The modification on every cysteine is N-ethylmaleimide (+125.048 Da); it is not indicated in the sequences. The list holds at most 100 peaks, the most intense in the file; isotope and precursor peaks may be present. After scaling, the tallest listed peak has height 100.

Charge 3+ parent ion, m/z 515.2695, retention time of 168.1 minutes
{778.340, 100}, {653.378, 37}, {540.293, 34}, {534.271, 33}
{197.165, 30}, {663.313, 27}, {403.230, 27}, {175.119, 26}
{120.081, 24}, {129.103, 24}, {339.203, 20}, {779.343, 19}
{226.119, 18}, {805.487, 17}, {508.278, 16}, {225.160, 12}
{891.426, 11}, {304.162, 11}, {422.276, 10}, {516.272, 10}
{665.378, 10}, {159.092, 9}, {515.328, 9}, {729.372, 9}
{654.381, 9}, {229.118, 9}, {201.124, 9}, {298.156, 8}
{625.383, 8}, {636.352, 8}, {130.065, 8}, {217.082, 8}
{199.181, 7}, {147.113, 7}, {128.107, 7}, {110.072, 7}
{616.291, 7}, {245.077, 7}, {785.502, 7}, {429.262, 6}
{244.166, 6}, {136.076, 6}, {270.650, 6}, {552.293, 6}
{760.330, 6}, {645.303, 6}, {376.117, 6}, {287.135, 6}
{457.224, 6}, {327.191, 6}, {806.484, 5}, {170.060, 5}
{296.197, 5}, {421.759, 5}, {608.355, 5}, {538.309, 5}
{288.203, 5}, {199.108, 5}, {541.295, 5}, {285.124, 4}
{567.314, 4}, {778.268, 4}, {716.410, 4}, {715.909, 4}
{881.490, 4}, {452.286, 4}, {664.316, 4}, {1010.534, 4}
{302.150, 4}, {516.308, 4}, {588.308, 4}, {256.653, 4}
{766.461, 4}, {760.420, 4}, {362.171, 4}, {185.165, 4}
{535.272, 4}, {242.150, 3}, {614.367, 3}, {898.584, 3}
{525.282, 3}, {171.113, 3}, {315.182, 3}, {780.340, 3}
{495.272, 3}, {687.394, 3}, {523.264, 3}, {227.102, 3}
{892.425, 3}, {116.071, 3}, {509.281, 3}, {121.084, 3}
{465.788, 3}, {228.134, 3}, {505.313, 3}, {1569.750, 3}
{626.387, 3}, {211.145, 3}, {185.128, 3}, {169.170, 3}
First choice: KWPQLIDEMVER
Reliability: 0.99
PTMs: none
Theoretical neutral mass: 1542.7864 Da
Mass error: +0.1 ppm
Cleavages seen: 9 of 11
Observed mass: 1542.787 Da
Ions assigned:
175.12  y1+
304.16  y2+
403.23  y3+
534.27  y4+
663.31  y5+
778.34  y6+
891.43  y7+
315.18  b2+
540.29  b4+
270.65  b4++
653.38  b5+
327.19  b5++
766.46  b6+
881.49  b7+
1010.53  b8+
287.14  y2-NH3+
645.30  y5-H2O+
760.33  y6-H2O+
298.16  b2-NH3+
523.26  b4-NH3+
636.35  b5-NH3+
625.38  a5+
201.12  internal ID-CO
217.08  internal DE-CO
226.12  internal PQ
229.12  internal ID
242.15  internal QL
245.08  internal DE
339.20  internal PQL
376.12  internal DEM
452.29  internal PQLI
525.28  internal WPQL
567.31  internal PQLID
159.09  imm. W
535.27  y4+ M+1
541.30  b4+ M+1
626.39  a5+ M+1
654.38  b5+ M+1
664.32  y5+ M+1
779.34  y6+ M+1
780.34  y6+ M+2
892.43  y7+ M+1

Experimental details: The sample comes from Drosophila melanogaster. The sample: strain: S2R+; material: cells; genotype: control knockdown (lacZ dsRNA). Digestion was done with trypsin. The mass spectrometer used was Q Exactive Plus, with HCD as the fragmentation method.